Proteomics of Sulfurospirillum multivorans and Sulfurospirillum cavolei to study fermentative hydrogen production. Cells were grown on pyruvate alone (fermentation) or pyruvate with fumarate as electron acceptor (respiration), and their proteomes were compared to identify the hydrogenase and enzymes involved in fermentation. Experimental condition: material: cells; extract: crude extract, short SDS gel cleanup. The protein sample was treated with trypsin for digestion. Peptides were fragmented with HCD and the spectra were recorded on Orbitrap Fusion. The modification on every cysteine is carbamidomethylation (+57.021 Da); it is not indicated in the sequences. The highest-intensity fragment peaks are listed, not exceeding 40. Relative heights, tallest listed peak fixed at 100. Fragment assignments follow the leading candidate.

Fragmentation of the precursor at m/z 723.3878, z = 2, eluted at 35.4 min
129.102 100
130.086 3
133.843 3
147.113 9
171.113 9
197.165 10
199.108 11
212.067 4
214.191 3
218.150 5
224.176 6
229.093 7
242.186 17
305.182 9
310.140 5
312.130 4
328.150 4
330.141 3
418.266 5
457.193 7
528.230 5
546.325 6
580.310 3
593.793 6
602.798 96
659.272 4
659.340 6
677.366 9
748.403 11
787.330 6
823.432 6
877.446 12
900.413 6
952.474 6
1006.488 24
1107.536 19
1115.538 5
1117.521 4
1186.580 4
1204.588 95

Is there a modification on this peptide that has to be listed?
No, none to report.

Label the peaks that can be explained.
{"y1 +K": 147.113, "y2 +A": 218.150, "y3 +S": 305.182, "y4 +L": 418.266, "y5 +Q": 546.325, "y6 +M": 677.366, "y7 +A": 748.403, "y8 +E": 877.446, "y9 +E": 1006.488, "y10 +T": 1107.536, "y11 +P": 1204.588, "y11++": 602.798, "y12++ +I": 659.340, "b2 +KI": 242.186, "y1-H2O": 129.102, "y1-NH3": 130.086, "y11-H2O": 1186.580, "y11-H2O++": 593.793, "b2-H2O": 224.176, "a2": 214.191, "int(PT-CO)": 171.113, "int(PT)": 199.108, "int(PTE-H2O)": 310.140, "int(PTE)": 328.150, "int(PTEE)": 457.193, "int(PTEEA)": 528.230, "int(PTEEAM)": 659.272}

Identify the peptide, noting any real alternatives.
KIPTEEAMQLSAK (very high, 99%)
Another precursor seems to contribute: NNTYEGSVATNFK, 2+, precursor 722.84. Ions: b2 229.093, b3 330.141, y5 580.310, y8 823.432, y9 952.474, y10 1115.538